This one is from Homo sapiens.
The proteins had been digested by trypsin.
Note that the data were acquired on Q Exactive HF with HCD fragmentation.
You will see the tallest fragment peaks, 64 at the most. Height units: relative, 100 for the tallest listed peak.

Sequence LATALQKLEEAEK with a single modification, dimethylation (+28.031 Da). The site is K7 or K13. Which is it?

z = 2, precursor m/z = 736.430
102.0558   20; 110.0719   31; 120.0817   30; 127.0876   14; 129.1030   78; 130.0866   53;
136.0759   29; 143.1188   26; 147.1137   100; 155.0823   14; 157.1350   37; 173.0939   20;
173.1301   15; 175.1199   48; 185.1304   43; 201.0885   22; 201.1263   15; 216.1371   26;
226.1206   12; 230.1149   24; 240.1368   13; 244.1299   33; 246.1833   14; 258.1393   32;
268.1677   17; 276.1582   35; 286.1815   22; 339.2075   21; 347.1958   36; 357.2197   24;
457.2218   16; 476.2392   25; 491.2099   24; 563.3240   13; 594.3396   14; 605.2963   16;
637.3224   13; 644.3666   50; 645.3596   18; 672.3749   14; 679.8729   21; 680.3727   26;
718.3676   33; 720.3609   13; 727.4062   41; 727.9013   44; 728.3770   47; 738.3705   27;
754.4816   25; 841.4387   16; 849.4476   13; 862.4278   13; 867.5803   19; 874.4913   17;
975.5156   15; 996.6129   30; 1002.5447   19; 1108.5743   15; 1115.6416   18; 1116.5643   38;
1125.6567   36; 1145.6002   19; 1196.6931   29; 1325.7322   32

The modification resides on K7; written in full, LATALQK[+28.0313]LEEAEK. y1 at 147.1137, y3 at 347.1958 and b10 at 1125.6567: consistent with K7, not with K13.

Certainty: probable, 90%
Fragment assignments: 147.1137 -> y1, 276.1582 -> y2, 347.1958 -> y3, 476.2392 -> y4, 718.3676 -> y6, 874.4913 -> y7, 1002.5447 -> y8, 1115.6416 -> y9, 644.3666 -> y11++, 679.8729 -> y12++, 185.1304 -> b2, 286.1815 -> b3, 357.2197 -> b4, 754.4816 -> b7, 867.5803 -> b8, 996.6129 -> b9, 1125.6567 -> b10, 563.3240 -> b10++, 1196.6931 -> b11, 1325.7322 -> b12, 129.1030 -> y1-H2O, 130.0866 -> y1-NH3, 268.1677 -> b3-H2O, 339.2075 -> b4-H2O, 157.1350 -> a2, 727.4062 -> precursor-H2O++, 727.9013 -> precursor-NH3++, 155.0823 -> internal AT-H2O, 173.0939 -> internal AT, 201.0885 -> internal EA, 226.1206 -> internal ATA-H2O, 244.1299 -> internal ATA, 102.0558 -> immonium E, 680.3727 -> y12++ isotope